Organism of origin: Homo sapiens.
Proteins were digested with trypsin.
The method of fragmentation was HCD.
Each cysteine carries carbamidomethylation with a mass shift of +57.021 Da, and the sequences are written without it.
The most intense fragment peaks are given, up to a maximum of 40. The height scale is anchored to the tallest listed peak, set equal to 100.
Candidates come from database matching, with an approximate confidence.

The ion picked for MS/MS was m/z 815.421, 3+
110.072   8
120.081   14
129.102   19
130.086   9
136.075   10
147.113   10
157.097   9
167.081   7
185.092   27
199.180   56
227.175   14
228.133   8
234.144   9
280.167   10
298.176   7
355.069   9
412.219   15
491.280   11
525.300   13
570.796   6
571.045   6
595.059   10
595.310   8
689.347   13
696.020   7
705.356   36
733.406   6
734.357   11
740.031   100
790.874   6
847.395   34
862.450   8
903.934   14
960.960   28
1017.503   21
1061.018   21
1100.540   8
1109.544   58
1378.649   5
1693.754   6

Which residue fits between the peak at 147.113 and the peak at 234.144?
The distance between the peaks is 87.031, which fits the residue mass of serine (S), 87.032.

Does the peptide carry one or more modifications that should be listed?
No modification to report.

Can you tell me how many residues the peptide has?
23 residues long.

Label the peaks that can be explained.
147.113 → y1 +K
234.144 → y2 +S
491.280 → y5 +GSL
733.406 → y7 +EI
862.450 → y8 +E
689.347 → y13++
847.395 → y16++ +NSD
903.934 → y17++ +I
960.960 → y18++ +N
1017.503 → y19++ +I
1061.018 → y20++ +S
1109.544 → y21++ +P
740.031 → y21+++
227.175 → b2 +LI
129.102 → y1-H2O
130.086 → y1-NH3
1100.540 → y21-H2O++
199.180 → a2
157.097 → int PS-CO
167.081 → int PS-H2O
185.092 → int PS
228.133 → int IN
280.167 → int IPS-H2O
298.176 → int IPS
412.219 → int PSIN
525.300 → int PSINI

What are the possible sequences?
1. LIPSININSDSGENKEEIGSLSK, probability 99%